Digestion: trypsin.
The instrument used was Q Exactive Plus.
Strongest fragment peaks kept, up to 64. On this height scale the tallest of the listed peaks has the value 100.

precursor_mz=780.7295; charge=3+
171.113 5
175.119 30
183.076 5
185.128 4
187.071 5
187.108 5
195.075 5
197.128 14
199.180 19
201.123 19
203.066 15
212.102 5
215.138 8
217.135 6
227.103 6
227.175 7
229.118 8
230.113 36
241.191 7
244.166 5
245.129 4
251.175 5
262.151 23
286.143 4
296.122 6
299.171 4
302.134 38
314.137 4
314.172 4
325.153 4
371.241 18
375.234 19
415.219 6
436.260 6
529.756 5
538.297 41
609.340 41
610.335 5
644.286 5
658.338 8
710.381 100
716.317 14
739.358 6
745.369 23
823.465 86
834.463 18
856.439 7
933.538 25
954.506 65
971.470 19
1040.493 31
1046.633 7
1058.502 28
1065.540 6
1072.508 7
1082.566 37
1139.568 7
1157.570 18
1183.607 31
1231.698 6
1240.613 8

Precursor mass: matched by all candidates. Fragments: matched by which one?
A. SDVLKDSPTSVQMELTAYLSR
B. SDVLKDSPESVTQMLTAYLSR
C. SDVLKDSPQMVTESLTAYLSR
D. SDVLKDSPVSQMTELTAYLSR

B
b and y ions matched in the spectrum: 12 for A, 19 for B, 12 for C and 12 for D.

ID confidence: 0.99
Peak assignments:
m/z 175.12: y1+
m/z 187.11: internal SV
m/z 197.13: internal LT-H2O
m/z 201.12: internal VT
m/z 203.07: b2+
m/z 212.10: internal TQ-H2O
m/z 215.14: internal LT
m/z 217.14: internal ML-CO
m/z 227.10: internal PE
m/z 230.11: internal TQ
m/z 245.13: internal ML
m/z 262.15: y2+
m/z 302.13: b3+
m/z 375.23: y3+
m/z 415.22: b4+
m/z 529.76: b10++
m/z 538.30: y4+
m/z 609.34: y5+
m/z 658.34: b6+
m/z 710.38: y6+
m/z 745.37: b7+
m/z 823.47: y7+
m/z 954.51: y8+
m/z 971.47: b9+
m/z 1040.49: b10-H2O+
m/z 1058.50: b10+
m/z 1065.54: y9-NH3+
m/z 1082.57: y9+
m/z 1157.57: b11+
m/z 1183.61: y10+
m/z 1240.61: b12-H2O+